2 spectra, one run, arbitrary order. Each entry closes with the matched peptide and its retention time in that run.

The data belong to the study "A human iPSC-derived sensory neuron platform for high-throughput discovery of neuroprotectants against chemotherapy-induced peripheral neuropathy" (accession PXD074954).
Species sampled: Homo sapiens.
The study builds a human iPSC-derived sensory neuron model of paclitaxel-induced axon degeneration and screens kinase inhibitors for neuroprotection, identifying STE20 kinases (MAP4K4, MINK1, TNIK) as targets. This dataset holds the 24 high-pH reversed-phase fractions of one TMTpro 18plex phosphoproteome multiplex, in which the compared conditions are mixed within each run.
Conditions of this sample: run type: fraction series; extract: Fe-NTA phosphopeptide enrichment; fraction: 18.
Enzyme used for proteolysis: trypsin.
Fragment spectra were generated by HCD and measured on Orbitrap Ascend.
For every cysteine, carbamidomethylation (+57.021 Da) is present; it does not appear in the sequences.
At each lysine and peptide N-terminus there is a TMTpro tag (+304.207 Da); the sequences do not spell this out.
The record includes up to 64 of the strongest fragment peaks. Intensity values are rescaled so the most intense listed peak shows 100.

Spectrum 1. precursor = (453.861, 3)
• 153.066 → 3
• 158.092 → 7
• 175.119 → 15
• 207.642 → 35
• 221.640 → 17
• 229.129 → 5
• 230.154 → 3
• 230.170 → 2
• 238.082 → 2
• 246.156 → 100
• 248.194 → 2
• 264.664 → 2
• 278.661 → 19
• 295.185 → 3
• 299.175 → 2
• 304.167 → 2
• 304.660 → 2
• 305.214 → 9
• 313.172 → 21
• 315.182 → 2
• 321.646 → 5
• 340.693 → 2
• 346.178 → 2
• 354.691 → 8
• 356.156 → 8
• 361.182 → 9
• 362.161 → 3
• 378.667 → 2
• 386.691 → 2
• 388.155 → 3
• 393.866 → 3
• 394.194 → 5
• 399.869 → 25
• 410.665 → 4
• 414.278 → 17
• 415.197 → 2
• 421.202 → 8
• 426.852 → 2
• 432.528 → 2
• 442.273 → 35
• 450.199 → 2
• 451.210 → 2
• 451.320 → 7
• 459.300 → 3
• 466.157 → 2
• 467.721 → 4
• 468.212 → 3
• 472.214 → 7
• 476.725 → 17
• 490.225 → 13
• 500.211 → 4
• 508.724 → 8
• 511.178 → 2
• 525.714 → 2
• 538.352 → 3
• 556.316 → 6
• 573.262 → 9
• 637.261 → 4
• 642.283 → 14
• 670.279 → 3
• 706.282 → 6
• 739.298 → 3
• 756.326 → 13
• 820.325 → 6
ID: HNS[Phospho]M[Oxidation]EDAR, probability 0.99
What each peak is:
m/z 175.119: y1+
m/z 246.156: y2+
m/z 361.182: y3+
m/z 490.225: y4+
m/z 637.261: y5+
m/z 442.273: b1+
m/z 221.640: b1++
m/z 556.316: b2+
m/z 278.661: b2++
m/z 362.161: b3++
m/z 158.092: y1-NH3+
m/z 229.129: y2-NH3+
m/z 472.214: y4-H2O+
m/z 573.262: y5-CH4SO+
m/z 820.325: y7-H3PO4+
m/z 410.665: y7-H3PO4++
m/z 706.282: b3-NH3+
m/z 313.172: b3-H3PO4++
m/z 386.691: b4-H3PO4++
m/z 451.210: b5-H3PO4++
m/z 508.724: b6-H3PO4++
m/z 414.278: a1+
m/z 421.202: parent-H3PO4+++
m/z 432.528: parent-CH4SO+++
m/z 305.214: intact tag
Elution time: 25.6 minutes

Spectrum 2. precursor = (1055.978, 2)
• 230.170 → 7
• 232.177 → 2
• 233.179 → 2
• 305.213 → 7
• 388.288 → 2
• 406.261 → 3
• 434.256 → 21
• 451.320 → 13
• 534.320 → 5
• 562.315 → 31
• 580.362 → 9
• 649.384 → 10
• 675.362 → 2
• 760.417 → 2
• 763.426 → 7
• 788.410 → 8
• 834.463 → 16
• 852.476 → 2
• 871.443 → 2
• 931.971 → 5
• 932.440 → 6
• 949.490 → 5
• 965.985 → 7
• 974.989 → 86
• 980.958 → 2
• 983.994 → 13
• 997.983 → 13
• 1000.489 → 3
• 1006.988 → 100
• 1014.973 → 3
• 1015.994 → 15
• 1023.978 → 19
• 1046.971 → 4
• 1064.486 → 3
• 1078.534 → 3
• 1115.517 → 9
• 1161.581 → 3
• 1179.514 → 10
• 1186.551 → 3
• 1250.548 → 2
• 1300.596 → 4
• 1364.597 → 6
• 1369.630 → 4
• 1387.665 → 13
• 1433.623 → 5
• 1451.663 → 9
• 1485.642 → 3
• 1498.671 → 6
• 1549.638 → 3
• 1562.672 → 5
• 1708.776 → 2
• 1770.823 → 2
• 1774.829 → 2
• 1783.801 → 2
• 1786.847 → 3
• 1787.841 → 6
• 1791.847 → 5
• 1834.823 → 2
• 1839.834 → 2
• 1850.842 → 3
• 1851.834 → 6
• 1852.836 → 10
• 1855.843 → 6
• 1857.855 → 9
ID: EQPEM[Oxidation]EDANS[Phospho]EK, probability 0.99
What each peak is:
m/z 451.320: y1+
m/z 580.362: y2+
m/z 932.440: y5+
m/z 1549.638: y10+
m/z 434.256: b1+
m/z 562.315: b2+
m/z 788.410: b4+
m/z 1064.486: b6+
m/z 1179.514: b7+
m/z 1250.548: b8+
m/z 1364.597: b9+
m/z 649.384: y3-H3PO4+
m/z 763.426: y4-H3PO4+
m/z 834.463: y5-H3PO4+
m/z 949.490: y6-H3PO4+
m/z 1078.534: y7-H3PO4+
m/z 1451.663: y10-H3PO4+
m/z 1485.642: y10-CH4SO+
m/z 871.443: b5-CH4SO+
m/z 1000.489: b6-CH4SO+
m/z 1115.517: b7-CH4SO+
m/z 1186.551: b8-CH4SO+
m/z 1300.596: b9-CH4SO+
m/z 1433.623: b10-H3PO4+
m/z 1562.672: b11-H3PO4+
m/z 406.261: a1+
m/z 534.320: a2+
m/z 760.417: a4+
m/z 1006.988: parent-H3PO4++
m/z 1023.978: parent-CH4SO++
m/z 1046.971: parent-H2O++
m/z 305.213: intact tag
Elution time: 31.4 minutes